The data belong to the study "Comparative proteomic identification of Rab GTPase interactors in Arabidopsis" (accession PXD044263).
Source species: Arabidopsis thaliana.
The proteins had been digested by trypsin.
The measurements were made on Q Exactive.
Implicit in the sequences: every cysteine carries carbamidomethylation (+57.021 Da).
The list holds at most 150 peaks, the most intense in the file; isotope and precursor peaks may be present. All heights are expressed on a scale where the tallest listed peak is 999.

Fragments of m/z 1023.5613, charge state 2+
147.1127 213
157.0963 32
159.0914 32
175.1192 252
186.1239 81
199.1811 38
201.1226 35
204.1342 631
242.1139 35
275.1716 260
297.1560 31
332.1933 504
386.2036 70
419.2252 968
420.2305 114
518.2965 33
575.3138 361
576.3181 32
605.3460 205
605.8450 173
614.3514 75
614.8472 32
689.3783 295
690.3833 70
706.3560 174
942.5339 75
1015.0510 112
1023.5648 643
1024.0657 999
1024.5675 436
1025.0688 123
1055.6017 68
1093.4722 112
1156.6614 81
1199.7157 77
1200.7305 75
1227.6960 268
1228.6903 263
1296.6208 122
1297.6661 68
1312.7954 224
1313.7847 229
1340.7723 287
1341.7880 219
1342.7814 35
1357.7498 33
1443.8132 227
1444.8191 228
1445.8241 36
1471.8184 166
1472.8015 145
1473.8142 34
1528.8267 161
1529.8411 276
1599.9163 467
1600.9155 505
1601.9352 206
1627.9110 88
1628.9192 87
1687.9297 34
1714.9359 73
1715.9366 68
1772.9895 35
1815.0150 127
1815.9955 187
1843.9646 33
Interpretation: GVTGAFRPGVLTALMGVSGAGK
Conf.: near certain, 99%
Modifications: none | Formula: C90H152N26O26S | Monoisotopic mass: 2045.1092 Da | Explained intensity: 81% | Order not shown by the fragments: G1-V2, T3-A5, F6-R7, P8-V10
Fragment annotation:
147.1127	y1 +K
204.1342	y2 +G
275.1716	y3 +A
332.1933	y4 +G
419.2252	y5 +S
518.2965	y6 +V
575.3138	y7 +G
706.3560	y8 +M
1357.7498	y15
157.0963	b2 +GV
386.2036	b5 +TGA
689.3783	b7 +FR
942.5339	b10 +PGV
1055.6017	b11 +L
1156.6614	b12 +T
1227.6960	b13 +A
614.3514	b13++
1340.7723	b14 +L
1471.8184	b15 +M
1528.8267	b16 +G
1627.9110	b17 +V
1714.9359	b18 +S
186.1239	y2-H2O
297.1560	b4-H2O
605.3460	b13-H2O++
1443.8132	a15
1599.9163	a17
1015.0510	p-NH3++
1023.5648	p++
201.1226	VT internal
420.2305	y5 13C
576.3181	y7 13C
605.8450	b13-H2O++ 13C
614.8472	b13++ 13C
690.3833	b7 13C
1024.0657	p++ 13C
1024.5675	p++ 13C2
1025.0688	p++ 13C3
1228.6903	b13 13C
1444.8191	a15 13C
1445.8241	a15 13C2
1529.8411	b16 13C
1600.9155	a17 13C
1628.9192	b17 13C
1715.9366	b18 13C